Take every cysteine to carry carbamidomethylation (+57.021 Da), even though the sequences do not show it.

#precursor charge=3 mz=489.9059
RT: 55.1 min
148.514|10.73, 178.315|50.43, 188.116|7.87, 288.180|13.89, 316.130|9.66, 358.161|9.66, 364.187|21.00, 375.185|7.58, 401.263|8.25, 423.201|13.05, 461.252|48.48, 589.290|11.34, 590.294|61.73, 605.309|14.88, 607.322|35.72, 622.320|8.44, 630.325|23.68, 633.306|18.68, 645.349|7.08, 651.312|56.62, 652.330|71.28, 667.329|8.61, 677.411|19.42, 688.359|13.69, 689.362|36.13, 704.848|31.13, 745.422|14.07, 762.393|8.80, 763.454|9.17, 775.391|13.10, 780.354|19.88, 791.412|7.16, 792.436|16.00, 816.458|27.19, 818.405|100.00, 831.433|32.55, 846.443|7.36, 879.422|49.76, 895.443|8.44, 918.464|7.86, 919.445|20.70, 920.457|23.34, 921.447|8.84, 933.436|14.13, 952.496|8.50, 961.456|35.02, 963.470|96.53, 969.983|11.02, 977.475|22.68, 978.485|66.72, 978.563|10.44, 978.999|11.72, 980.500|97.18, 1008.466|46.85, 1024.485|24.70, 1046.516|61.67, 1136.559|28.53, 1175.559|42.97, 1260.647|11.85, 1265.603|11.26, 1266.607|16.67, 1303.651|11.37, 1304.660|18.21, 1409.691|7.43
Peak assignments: b2 at 316.130; EVE internal at 358.161; z3 at 423.201; c3 at 461.252; c4-H at 589.290; c4 at 590.294; z10++ at 633.306; z5 at 651.312; c10++ at 652.330; y5 at 667.329; c5-H at 688.359; c5 at 689.362; z6 at 780.354; c6 at 818.405; z7 at 879.422; y7 at 895.443; c7 at 933.436; z8 at 1008.466; y8 at 1024.485; c8 at 1046.516; z9 at 1136.559; c9 at 1175.559; z10 at 1265.603; z10+H at 1266.607; c10 at 1303.651
Rank 1: WEKEVEDIEKY, confident
PTMs: none
Theoretical neutral mass: 1466.6929 Da
Mass error: +2.0 ppm
Intensity explained: 48%
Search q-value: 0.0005
Protein: Phosphoenolpyruvate carboxykinase, cytosolic [GTP] (PCK1, P35558)
Residues: 585-595
Taxon: Homo sapiens
Precursor neutral mass: 1466.696 Da
Order not shown by the fragments: none

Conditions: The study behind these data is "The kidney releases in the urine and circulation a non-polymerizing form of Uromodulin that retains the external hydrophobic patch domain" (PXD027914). The sample derives from Homo sapiens. The sample: method: Orbitrap Fusion Lumos, chymotrypsin digest, EThcD. Digestion enzyme: chymotrypsin. Fragmentation | EThcD.